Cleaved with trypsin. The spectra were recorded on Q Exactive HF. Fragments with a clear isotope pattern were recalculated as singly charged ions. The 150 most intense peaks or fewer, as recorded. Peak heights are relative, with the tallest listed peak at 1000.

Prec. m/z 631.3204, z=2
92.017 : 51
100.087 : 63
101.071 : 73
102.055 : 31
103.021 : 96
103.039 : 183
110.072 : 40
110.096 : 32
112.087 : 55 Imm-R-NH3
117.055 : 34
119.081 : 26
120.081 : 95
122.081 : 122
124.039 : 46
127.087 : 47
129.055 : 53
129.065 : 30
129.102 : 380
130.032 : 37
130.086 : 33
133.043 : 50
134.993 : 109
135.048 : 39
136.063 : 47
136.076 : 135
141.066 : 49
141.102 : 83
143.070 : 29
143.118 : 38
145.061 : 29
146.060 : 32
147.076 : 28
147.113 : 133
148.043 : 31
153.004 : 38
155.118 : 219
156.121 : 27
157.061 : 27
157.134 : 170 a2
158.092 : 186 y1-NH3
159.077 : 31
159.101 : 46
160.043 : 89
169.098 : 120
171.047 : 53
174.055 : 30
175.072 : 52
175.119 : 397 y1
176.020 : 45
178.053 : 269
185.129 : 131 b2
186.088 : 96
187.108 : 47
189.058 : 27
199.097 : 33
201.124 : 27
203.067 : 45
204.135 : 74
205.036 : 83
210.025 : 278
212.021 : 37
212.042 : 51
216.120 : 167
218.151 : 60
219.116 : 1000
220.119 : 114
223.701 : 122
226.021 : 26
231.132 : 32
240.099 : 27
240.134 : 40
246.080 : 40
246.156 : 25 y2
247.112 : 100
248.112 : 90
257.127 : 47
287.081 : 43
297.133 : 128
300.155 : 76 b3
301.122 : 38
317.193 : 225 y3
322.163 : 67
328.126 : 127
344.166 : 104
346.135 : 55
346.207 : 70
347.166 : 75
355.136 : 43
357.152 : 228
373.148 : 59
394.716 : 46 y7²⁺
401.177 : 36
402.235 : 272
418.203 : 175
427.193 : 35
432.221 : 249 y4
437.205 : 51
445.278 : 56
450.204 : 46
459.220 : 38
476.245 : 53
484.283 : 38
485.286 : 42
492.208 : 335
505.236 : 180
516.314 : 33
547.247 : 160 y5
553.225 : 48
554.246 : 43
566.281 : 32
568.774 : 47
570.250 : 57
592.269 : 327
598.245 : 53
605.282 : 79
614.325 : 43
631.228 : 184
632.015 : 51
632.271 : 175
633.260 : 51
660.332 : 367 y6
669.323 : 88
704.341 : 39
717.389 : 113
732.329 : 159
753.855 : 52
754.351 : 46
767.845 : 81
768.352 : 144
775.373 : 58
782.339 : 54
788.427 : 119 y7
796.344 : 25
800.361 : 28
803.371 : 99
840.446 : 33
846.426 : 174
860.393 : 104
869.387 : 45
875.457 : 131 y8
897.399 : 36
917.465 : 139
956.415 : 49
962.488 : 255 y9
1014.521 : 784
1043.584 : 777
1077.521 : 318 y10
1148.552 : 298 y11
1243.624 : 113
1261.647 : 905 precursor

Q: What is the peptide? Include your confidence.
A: LADSSKLDDAAR
P(correct): 99%
Next best: -

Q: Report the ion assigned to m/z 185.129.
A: Peak m/z 185.129 -> b2: the first 2 residues (LA), charge 1+.

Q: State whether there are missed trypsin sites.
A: The sequence shows 1: after K6.

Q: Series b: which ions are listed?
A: b2 and b3.